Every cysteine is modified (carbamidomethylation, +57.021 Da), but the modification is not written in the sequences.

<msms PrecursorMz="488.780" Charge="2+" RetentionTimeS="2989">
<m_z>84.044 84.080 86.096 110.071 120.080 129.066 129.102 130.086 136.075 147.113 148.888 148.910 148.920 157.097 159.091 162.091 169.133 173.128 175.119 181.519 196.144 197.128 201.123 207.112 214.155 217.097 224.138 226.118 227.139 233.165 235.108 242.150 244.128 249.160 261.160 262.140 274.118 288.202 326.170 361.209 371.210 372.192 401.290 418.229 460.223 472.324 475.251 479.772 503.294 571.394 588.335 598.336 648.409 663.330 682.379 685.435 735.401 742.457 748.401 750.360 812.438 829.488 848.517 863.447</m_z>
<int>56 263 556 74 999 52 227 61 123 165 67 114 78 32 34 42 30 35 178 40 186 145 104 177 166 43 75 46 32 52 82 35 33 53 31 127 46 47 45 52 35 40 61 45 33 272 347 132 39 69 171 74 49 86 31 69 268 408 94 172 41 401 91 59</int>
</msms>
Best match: FSGNVALIR
Estimated confidence: firm, 99%
Calculated mass: 975.5502 Da
Cleavages seen: 8 of 8
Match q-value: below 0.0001
Source protein: RAP domain-containing protein (TGME49_270150, S8G9H8)
Residues: 1298-1306
Precursor neutral mass: 975.545 Da
Residues whose order the peaks leave open: none
Fragment matches: y1 at 175.119, y2 at 288.202, y3 at 401.290, y4 at 472.324, y5 at 571.394, y6 at 685.435, y7 at 742.457, y8 at 829.488, b2 at 235.108, b2-H2O at 217.097, b3-H2O at 274.118, a2 at 207.112, precursor-H2O 2+ at 479.772, imm. L/I at 86.096, imm. F at 120.080

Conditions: Sample source (organism): Toxoplasma gondii ME49. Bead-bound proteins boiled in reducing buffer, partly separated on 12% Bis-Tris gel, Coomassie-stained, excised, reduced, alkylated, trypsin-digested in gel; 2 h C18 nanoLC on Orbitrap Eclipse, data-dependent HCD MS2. Recorded for this sample: strain: ME49; extract: in-gel tryptic digest. Proteolysis: trypsin. Mass spectrometer used: Orbitrap Eclipse.